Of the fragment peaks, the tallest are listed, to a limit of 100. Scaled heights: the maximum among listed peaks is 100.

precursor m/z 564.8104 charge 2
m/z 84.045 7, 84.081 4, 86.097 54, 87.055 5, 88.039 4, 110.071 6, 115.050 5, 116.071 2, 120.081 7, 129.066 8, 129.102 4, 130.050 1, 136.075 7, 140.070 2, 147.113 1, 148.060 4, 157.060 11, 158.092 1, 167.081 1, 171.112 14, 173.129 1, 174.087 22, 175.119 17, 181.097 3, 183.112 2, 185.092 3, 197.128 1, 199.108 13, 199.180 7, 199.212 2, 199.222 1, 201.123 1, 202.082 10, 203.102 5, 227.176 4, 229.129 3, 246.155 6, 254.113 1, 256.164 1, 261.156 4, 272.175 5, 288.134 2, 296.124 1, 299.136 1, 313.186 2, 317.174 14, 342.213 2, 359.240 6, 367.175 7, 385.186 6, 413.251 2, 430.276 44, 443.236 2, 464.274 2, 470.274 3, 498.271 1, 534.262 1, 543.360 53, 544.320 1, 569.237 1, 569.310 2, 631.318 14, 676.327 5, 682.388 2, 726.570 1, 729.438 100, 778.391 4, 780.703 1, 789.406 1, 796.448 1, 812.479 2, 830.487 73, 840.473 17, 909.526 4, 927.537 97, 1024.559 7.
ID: NSPTWIALAR, firm, 99%
Modifications: none | Chemical formula: C51H81N15O14 | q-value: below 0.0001 | Observed mass: 1127.606 Da | Order not shown by the fragments: N1-S2
Peak assignments:
* 729.438 = y6
* 927.537 = y8
* 830.487 = y7
* 86.097 = imm L/I
* 543.360 = y5
* 430.276 = y4
* 174.087 = a2
* 175.119 = y1
* 171.112 = internal PT-CO
* 199.108 = internal PT
* 202.082 = b2
* 367.175 = internal PTW-H2O
* 246.155 = y2
* 385.186 = internal PTW
* 359.240 = y3
* 87.055 = a1
* 909.526 = y8-H2O
* 181.097 = internal PT-H2O
* 185.092 = internal SP
* 229.129 = y2-NH3
* 569.310 = internal PTWIA
* 342.213 = y3-NH3
* 812.479 = y7-H2O
* 464.274 = y8++
* 288.134 = internal TW
* 413.251 = y4-NH3
* 682.388 = internal PTWIAL
* 569.237 = b5-NH3
* 498.271 = internal PTWI
* 158.092 = y1-NH3
* 167.081 = internal SP-H2O
* 256.164 = internal ALA
* 299.136 = b3

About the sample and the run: organism=Schistosoma mansoni. Experimental condition: material: esophageal fragment of adult worm; time: adult, 45 days after mouse infection. The proteins underwent trypsin digestion. MS/MS acquired on Q Exactive HF.